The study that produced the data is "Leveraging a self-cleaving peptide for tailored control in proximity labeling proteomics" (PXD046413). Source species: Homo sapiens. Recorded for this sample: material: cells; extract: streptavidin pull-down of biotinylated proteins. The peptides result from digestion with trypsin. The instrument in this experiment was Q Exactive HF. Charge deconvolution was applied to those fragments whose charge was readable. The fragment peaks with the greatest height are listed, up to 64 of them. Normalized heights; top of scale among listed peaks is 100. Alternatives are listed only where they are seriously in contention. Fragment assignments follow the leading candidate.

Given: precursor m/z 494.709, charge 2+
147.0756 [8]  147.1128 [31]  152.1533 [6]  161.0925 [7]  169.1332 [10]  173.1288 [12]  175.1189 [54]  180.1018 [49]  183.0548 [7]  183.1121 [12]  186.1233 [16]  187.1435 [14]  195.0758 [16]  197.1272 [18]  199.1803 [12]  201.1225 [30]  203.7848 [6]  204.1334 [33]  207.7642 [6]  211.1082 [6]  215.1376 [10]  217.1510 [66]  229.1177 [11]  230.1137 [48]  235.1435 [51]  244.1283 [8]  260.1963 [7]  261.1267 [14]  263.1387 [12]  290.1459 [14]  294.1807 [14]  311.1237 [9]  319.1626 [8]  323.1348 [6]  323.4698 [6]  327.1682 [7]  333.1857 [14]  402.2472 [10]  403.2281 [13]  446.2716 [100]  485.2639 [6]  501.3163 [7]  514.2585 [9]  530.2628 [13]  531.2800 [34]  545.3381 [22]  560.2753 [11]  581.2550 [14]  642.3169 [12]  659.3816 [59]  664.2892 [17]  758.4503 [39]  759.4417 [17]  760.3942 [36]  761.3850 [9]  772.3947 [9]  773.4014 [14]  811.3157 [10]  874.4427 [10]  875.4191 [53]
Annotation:
y1 +K: 147.1128
y2 +G: 204.1334
y3 +D: 319.1626
y5 +DF: 581.2550
b2 +LM[Oxidation]: 261.1267
y2-H2O: 186.1233
y6-CH4SO: 664.2892
b2-CH4SO: 197.1272
Suggested sequence: LM[Oxidation]M[Oxidation]DFDGK
Assignment confidence: probable, 90%
Mods: oxidation on M2 and oxidation on M3 | Monoisotopic mass: 987.4042 Da | Cleavages seen: 5 of 7 | Protein match: RNA-binding protein 47 (RBM47, A0AV96) | Position in protein: 102-109 | Measured neutral mass: 987.403 Da | Residues whose order the peaks leave open: L1-M2, D4-F5